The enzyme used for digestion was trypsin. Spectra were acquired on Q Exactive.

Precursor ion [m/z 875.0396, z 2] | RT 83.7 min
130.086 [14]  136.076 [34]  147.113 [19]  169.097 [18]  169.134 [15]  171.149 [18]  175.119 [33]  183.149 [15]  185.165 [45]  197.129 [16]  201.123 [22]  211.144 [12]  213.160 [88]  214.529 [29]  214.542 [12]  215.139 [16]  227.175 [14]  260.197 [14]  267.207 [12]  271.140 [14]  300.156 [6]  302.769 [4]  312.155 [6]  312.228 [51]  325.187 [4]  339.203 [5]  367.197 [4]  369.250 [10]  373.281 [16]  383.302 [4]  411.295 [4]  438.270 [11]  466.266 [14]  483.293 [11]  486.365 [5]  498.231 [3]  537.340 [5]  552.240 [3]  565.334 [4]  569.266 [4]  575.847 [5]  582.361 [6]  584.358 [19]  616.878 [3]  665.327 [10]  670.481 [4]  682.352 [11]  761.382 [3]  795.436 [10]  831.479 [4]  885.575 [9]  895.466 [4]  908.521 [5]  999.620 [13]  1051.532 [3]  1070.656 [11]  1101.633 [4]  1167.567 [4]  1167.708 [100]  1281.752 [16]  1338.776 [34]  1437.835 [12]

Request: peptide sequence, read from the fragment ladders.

The precursor is at m/z 875.0396, its charge is 2+, and its neutral mass is 1748.065 Da.

y series, read from the C-terminus, beginning at water plus a proton (19.018):
y1 147.113: +128.095 = K
y2 260.197: +113.084 = L/I
y3 373.281: +113.084 = L/I
y4 486.365: +113.084 = L/I
y6 670.481: +184.116 = a gap that may be A + L/I (this step gives no order)
y8 885.575: +215.094 = a gap that may be N + T, or Q + S (this step gives no order)
y9 999.620: +114.045 = N
y10 1070.656: +71.036 = A
y11 1167.708: +97.052 = P
y12 1281.752: +114.044 = N
y13 1338.776: +57.024 = G
y14 1437.835: +99.059 = V
From the last y ion up to MH+: 311.24 = residues not identified by this step

b series read N-terminus first; origin at a proton (1.007):
b2 213.160: +212.153 = a gap that may be L/I + V (this step gives no order)
b3 312.228: +99.068 = V
b4 411.295: +99.067 = V
b6 582.361: +171.066 = a gap that may be G + N (this step gives no order)

Together the steps give [212.153 Da]VVGNPAN[215.094 Da][184.116 Da]LLLK, with each open stretch written as its mass. L is written for L/I.

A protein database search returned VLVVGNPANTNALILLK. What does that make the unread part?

212.153 = VL (calculated 212.152)
215.094 = TN (calculated 215.091)
184.116 = AL (calculated 184.121)
Calculated mass 1748.056 Da; observed 1748.065 Da.

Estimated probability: 99%
Ion assignments:
| m/z | ion |
|---|---|
| 147.113 | y(1) +K |
| 260.197 | y(2) +L |
| 373.281 | y(3) +L |
| 486.365 | y(4) +I |
| 670.481 | y(6) +AL |
| 885.575 | y(8) +TN |
| 999.620 | y(9) +N |
| 1070.656 | y(10) +A |
| 1167.708 | y(11) +P |
| 584.358 | y(11)^2 |
| 1281.752 | y(12) +N |
| 1338.776 | y(13) +G |
| 1437.835 | y(14) +V |
| 213.160 | b(2) +VL |
| 312.228 | b(3) +V |
| 411.295 | b(4) +V |
| 582.361 | b(6) +GN |
| 130.086 | y(1)-17 |
| 575.847 | y(11)-17^2 |
| 565.334 | b(6)-17 |
| 185.165 | a(2) |
| 383.302 | a(4) |
| 169.097 | internal PA |
| 227.175 | internal LI |
| 271.140 | internal VGN |
| 369.250 | internal LVVG |
| 498.231 | internal PANTN |
| 569.266 | internal PANTNA |